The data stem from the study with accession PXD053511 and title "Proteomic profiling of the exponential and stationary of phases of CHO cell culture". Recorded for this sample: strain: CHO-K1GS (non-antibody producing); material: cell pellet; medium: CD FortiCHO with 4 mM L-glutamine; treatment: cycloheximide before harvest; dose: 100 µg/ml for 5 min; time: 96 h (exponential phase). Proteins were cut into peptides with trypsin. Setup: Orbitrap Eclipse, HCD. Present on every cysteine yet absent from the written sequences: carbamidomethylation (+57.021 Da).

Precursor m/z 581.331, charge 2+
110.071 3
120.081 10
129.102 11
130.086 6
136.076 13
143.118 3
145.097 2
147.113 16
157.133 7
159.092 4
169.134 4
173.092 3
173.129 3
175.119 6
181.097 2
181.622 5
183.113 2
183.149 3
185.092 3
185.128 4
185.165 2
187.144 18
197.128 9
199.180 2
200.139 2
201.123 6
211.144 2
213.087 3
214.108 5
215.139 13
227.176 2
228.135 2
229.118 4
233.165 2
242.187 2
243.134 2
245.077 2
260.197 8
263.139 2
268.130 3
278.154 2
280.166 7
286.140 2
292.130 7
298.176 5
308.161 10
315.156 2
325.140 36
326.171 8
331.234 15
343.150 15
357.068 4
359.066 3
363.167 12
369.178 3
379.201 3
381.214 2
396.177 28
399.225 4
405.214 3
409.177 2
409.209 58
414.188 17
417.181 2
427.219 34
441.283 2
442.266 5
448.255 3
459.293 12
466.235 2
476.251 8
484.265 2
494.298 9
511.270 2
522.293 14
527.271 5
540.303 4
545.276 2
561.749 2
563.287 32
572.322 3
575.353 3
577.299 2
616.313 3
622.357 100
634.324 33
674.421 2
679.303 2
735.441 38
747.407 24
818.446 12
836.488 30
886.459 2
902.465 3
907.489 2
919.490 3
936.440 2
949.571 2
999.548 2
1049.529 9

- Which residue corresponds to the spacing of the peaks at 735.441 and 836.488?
  That is a gap of 101.047, so it matches threonine (T) (residue mass 101.048).

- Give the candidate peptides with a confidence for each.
  1. [-17.0265]-QTLTIYQALK | almost certain, 99%

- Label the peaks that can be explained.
  147.113	y1+
260.197	y2+
331.234	y3+
459.293	y4+
622.357	y5+
735.441	y6+
836.488	y7+
949.571	y8+
213.087	b2+
326.171	b3+
427.219	b4+
540.303	b5+
902.465	b8+
129.102	y1-H2O+
130.086	y1-NH3+
242.187	y2-H2O+
441.283	y4-H2O+
442.266	y4-NH3+
308.161	b3-H2O+
409.209	b4-H2O+
522.293	b5-H2O+
185.092	a2+
298.176	a3+
399.225	a4+
572.322	parent-H2O++
157.133	int AL-CO
185.128	int AL
187.144	int TL-CO
197.128	int TL-H2O
215.139	int TL
292.130	int YQ
363.167	int YQA
405.214	int IYQ
476.251	int IYQA
136.076	Imm-Y

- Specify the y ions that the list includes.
  y1, y2, y3, y4, y5, y6, y7 and y8.

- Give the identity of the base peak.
  m/z 622.357 corresponds to y5+, i.e. the last 5 residues (YQALK), charge 1+.